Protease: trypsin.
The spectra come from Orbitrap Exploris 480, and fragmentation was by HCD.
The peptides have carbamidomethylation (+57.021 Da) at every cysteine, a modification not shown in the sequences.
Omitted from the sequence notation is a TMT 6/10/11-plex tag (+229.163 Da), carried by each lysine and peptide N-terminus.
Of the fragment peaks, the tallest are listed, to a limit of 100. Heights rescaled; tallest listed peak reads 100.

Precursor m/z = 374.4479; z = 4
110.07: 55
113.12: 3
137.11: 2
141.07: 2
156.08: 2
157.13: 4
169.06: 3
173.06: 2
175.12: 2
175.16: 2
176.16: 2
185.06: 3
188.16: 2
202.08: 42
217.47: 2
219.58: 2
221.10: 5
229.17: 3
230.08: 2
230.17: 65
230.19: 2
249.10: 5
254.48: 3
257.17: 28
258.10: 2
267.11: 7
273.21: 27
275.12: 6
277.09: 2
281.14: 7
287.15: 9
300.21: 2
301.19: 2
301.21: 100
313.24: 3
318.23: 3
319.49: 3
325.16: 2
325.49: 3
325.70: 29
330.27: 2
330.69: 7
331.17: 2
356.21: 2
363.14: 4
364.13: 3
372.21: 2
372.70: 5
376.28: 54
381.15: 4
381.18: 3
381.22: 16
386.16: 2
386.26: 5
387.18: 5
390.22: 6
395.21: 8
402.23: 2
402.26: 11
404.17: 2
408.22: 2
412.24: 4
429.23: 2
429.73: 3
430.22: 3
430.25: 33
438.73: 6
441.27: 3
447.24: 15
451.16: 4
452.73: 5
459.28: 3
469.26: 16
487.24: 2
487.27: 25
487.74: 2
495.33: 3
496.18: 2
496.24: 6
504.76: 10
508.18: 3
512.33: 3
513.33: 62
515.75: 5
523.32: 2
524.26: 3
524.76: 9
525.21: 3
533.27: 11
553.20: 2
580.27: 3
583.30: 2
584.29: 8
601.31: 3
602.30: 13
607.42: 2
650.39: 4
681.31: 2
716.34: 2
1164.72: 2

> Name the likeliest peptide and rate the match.
1. AEGDNEHHK (prob. 0.99)

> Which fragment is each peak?
110.07: imm(H) | 173.06: internal-GD | 217.47: y_3+++ | 230.08: internal-DN | 230.17: tag ion | 249.10: internal-EH-H2O | 257.17: y_2++ | 267.11: internal-EH | 273.21: a_1 | 275.12: internal-HH | 301.21: b_1 | 325.70: y_3++ | 363.14: internal-NEH-H2O | 376.28: y_1 | 381.15: internal-NEH | 381.22: y_4-H2O++ | 386.16: internal-EHH-H2O | 390.22: y_4++ | 402.26: a_2 | 404.17: internal-EHH | 412.24: b_2-H2O | 430.25: b_2 | 438.73: y_5-NH3++ | 447.24: y_5++ | 459.28: a_3 | 469.26: b_3-H2O | 487.27: b_3 | 495.33: y_2-H2O | 496.18: internal-DNEH | 496.24: y_6-NH3++ | 504.76: y_6++ | 513.33: y_2 | 524.26: y_7-H2O++ | 524.76: y_7-NH3++ | 533.27: y_7++ | 584.29: b_4-H2O | 602.30: b_4 | 650.39: y_3 | 716.34: b_5

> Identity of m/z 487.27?
m/z 487.27 is due to b_3, that is, the first 3 residues (AEG), charge 1+.

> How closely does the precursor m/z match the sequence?
The calculated m/z comes out at 374.4480, for an error of -0.2 ppm.